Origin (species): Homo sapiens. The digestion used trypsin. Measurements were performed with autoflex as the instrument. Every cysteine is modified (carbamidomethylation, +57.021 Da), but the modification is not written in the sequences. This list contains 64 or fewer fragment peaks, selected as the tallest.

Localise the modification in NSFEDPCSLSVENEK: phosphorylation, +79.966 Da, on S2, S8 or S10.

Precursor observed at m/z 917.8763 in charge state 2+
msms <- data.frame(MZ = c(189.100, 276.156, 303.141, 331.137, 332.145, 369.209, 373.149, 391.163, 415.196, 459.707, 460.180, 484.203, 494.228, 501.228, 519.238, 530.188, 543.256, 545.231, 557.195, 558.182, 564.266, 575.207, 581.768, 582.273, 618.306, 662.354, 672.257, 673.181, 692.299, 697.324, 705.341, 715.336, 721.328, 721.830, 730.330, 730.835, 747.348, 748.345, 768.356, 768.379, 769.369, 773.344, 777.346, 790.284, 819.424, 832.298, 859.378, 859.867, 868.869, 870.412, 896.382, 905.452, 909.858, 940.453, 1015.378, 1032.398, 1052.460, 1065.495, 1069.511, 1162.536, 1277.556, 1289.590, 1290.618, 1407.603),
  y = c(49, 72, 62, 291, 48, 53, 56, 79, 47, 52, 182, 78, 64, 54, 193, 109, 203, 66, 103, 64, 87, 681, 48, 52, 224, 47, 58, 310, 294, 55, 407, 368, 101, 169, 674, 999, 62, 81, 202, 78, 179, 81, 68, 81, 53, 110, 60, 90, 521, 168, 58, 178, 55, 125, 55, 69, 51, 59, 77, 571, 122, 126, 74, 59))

The modification is placed on S2, which gives NS[+79.9663]FEDPCSLSVENEK. When tested against b5 at 673.181, y8 at 905.452 and y10 at 1162.536, the placement at S2 holds and the placement at S8 does not. With the modification on S2 there is a fit to b5 at 673.181, y6 at 705.341 and y10 at 1162.536; with it on S10 there is not.

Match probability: 90%
Interpreted peaks: {"575.207": "b5-H3PO4", "1162.536": "y10", "868.869": "prec-H3PO4^2", "705.341": "y6", "673.181": "b5", "331.137": "b3-H3PO4", "618.306": "y5", "519.238": "y4", "460.180": "b4-H3PO4", "905.452": "y8", "1277.556": "y11", "832.298": "b7-H3PO4", "276.156": "y2", "1032.398": "b9-H3PO4", "777.346": "y13^2", "1065.495": "y9", "672.257": "b6-H3PO4", "501.228": "y4-H2O", "582.273": "y10^2 iso1", "581.768": "y10^2"}